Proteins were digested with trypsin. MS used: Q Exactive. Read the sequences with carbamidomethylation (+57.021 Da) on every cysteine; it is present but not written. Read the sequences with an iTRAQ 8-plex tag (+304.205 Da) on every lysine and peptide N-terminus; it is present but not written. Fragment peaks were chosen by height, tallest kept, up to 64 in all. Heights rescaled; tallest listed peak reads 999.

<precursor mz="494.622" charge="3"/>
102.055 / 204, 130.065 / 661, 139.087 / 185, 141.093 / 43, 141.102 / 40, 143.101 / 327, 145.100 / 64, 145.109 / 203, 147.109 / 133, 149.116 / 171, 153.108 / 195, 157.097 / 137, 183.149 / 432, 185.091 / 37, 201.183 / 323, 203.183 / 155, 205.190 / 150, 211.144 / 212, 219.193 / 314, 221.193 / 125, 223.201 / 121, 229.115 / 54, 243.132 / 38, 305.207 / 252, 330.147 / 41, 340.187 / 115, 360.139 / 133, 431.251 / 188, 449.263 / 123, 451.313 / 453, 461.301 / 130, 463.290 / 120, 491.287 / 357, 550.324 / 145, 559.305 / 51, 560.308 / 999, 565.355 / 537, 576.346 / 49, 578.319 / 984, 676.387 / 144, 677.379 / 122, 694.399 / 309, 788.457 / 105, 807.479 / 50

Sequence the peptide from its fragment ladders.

Charge 3+ and m/z 494.622 put the neutral mass of the precursor at 1480.844 Da.

y ions in order from the C-terminus, measured from water plus a proton (19.018):
y1 451.313: +432.295 = K(+304.21)
y2 565.355: +114.042 = N
y3 694.399: +129.044 = E
y4 807.479: +113.080 = L/I
Delta mass, final y ion to intact peptide (MH+): 674.37 = a stretch of undetermined residues

Reading from the N-terminal end, the b series starts at a proton (1.007):
b1 491.287: +490.280 = W with the terminal +304.21
b2 578.319: +87.032 = S
b4 788.457: +210.138 = tentatively L/I + P, order unknown
The whole peptide (MH+ - H2O) lies 675.38 above the last b ion, matching a stretch of undetermined residues

The complement of y 807.479 lies 97.06 from b 578.319: P

Matched peptide: WSPLENK. Calculated mass: 1480.850 Da. The mass differences alone cannot distinguish L from I.

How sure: high
Assignments: [(102.055, "immonium E"), (157.097, "int SP-CO"), (183.149, "int PL-CO"), (185.091, "int SP"), (211.144, "int PL"), (243.132, "int LE"), (305.207, "whole tag"), (451.313, "y1"), (463.290, "a1"), (491.287, "b1"), (550.324, "a2"), (560.308, "b2-H2O"), (565.355, "y2"), (578.319, "b2"), (676.387, "y3-H2O"), (694.399, "y3"), (788.457, "b4"), (807.479, "y4")]